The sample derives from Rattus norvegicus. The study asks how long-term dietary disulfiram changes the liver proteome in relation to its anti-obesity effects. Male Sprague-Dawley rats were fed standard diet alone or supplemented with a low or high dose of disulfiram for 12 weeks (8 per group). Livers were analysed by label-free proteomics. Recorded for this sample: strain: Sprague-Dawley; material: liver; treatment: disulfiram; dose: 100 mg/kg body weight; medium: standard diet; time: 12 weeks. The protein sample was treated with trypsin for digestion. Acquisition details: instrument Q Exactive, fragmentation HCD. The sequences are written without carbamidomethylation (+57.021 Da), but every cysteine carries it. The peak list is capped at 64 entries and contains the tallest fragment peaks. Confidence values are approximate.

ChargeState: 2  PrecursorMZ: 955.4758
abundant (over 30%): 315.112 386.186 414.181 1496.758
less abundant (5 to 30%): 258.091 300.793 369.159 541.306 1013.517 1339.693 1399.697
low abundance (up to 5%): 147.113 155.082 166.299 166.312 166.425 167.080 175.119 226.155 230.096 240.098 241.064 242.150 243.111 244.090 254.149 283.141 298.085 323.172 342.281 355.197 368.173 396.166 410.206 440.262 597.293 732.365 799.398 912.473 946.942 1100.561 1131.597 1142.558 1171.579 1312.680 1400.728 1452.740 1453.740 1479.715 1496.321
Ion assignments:
175.119,y1+
440.262,y4+
541.306,y5+
799.398,y7+
912.473,y8+
1013.517,y9+
1142.558,y10+
1312.680,y12+
1399.697,y13+
1496.758,y14+
258.091,b2+
315.112,b3+
414.181,b4+
1479.715,y14-NH3+
396.166,b4-H2O+
230.096,a2+
386.186,a4+
946.942,parent-NH3++
155.082,int PG
254.149,int PGV
355.197,int PSGL
Interpretation: CPGVPSGLETLEETPAPR
Posterior probability: 90%
PTMs: only the fixed ones | Calculated monoisotopic mass: 1908.9251 Da | Precursor error: +6.2 ppm | Bond coverage: 12 of 17 | From protein: Sulfotransferase 1A1 (Sult1a1, P17988) | Taxon: Rattus norvegicus | Order not shown by the fragments: C1-P2, G7-L8, P15-P17